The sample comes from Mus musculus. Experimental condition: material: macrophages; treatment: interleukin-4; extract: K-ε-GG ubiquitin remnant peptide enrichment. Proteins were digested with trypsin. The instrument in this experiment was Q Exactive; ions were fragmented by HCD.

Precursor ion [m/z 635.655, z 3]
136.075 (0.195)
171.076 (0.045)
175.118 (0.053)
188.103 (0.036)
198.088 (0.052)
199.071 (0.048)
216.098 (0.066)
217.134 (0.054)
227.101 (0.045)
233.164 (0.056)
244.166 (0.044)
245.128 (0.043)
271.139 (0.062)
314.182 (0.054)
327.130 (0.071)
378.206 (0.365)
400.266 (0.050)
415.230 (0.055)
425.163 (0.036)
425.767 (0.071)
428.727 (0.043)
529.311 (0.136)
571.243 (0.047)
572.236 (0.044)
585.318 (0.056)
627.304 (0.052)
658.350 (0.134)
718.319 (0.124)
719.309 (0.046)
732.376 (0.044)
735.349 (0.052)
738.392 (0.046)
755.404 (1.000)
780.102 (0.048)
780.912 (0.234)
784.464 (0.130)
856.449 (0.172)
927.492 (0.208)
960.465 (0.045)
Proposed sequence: QSEPFFK[GG]ATPEERPK
Estimated probability: 0.99
Modified residues: a diglycine remnant of ubiquitin on K7
Calculated mass: 1903.9428 Da
Intensity explained: 78%
Backbone bonds with an ion: 10 of 14
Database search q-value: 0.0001
Measured neutral mass: 1903.943 Da
Order not fixed by the main ion series: Q1-S2, P4-F6, P14-K15
Ions assigned: 188.103 -> a2 | 198.088 -> b2-18 | 199.071 -> b2-17 | 216.098 -> b2 | 217.134 -> internal-PF-28 | 227.101 -> internal-EP | 244.166 -> y2 | 245.128 -> internal-PF | 314.182 -> internal-K[GG]A | 327.130 -> b3-18 | 378.206 -> y6^2 | 400.266 -> y3 | 415.230 -> internal-K[GG]AT | 425.163 -> b4-17 | 428.727 -> y7^2 | 529.311 -> y4 | 572.236 -> b5-17 | 585.318 -> y9^2 | 658.350 -> y5 | 718.319 -> b6-18 | 719.309 -> b6-17 | 755.404 -> y6 | 780.912 -> y12^2 | 856.449 -> y7 | 927.492 -> y8 | 960.465 -> b7-18